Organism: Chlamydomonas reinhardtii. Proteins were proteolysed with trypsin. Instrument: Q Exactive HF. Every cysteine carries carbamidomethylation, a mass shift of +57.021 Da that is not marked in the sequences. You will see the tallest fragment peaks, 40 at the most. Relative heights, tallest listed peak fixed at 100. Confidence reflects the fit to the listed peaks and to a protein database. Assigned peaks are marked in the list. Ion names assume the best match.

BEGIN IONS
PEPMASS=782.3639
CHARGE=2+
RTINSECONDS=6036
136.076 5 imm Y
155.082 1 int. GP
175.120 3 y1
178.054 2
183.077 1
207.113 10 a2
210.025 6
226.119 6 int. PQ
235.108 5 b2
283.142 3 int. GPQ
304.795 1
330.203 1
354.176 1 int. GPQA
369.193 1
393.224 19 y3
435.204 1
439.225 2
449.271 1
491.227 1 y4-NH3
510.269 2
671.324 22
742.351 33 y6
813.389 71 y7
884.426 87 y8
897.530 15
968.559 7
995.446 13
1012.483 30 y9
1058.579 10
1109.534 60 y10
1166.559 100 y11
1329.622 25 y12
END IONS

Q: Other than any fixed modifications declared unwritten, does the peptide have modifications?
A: No, there is none to report.

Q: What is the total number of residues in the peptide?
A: Number of residues: 14.

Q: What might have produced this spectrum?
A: SFYGPQAAAYDAFR
Reliability: confident
Other contenders: none found